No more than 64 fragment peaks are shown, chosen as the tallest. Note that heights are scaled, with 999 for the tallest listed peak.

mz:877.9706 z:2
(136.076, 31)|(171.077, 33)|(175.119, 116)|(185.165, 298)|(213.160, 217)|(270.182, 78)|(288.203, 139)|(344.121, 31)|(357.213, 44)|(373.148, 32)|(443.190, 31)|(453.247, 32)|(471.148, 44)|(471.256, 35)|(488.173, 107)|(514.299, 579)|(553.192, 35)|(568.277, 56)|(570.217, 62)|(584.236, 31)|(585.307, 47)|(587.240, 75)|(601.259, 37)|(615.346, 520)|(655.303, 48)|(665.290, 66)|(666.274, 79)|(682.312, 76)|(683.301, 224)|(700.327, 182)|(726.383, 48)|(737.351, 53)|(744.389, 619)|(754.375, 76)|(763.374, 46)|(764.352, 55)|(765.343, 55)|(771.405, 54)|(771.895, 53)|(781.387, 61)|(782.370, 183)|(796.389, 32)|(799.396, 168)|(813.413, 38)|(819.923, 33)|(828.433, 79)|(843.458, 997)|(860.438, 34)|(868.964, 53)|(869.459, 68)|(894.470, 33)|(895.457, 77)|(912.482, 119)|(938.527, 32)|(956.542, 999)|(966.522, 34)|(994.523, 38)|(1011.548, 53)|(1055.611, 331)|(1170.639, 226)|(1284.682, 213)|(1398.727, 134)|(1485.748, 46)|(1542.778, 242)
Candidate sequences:
* VLGSNNDVIVETPEIR, probability 0.99
Modified residues: none
Monoisotopic mass: 1753.9210 Da
Bond coverage: 14 of 15
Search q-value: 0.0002
From protein: Fibronectin type-III domain-containing protein (WBGene00107389, A0A8R1UDF7)
Taxon: Pristionchus pacificus
Neutral mass: 1753.927 Da
Ions assigned: y1+ at 175.119, y2+ at 288.203, y4+ at 514.299, y5+ at 615.346, y6+ at 744.389, y7+ at 843.458, y8+ at 956.542, y9+ at 1055.611, y10+ at 1170.639, y11+ at 1284.682, y12+ at 1398.727, y13+ at 1485.748, y14+ at 1542.778, y14++ at 771.895, y15++ at 828.433, b2+ at 213.160, b3+ at 270.182, b4+ at 357.213, b5+ at 471.256, b7+ at 700.327, b8+ at 799.396, b9+ at 912.482, b10+ at 1011.548, y6-H2O+ at 726.383, y8-H2O+ at 938.527, y14-NH3++ at 763.374, y15-NH3++ at 819.923, b5-H2O+ at 453.247, b6-NH3+ at 568.277, b7-H2O+ at 682.312, b7-NH3+ at 683.301, b8-H2O+ at 781.387, b8-NH3+ at 782.370, b9-H2O+ at 894.470, b9-NH3+ at 895.457, b10-NH3+ at 994.523, a2+ at 185.165, a8+ at 771.405, precursor-H2O++ at 868.964, precursor-NH3++ at 869.459, internal NND at 344.121, internal GSNN at 373.148, internal NNDV at 443.190

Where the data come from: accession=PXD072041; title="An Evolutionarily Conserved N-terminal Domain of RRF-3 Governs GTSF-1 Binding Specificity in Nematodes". Species listed for the study: Caenorhabditis briggsae and Pristionchus pacificus. Conditions of this sample: material: whole animals (gravid adults); genotype: wild type; treatment: IgG control (rabbit IgG); time: adult; extract: immunoprecipitation. Proteins were cut into peptides with trypsin. Data were collected with HCD fragmentation on Q Exactive Plus.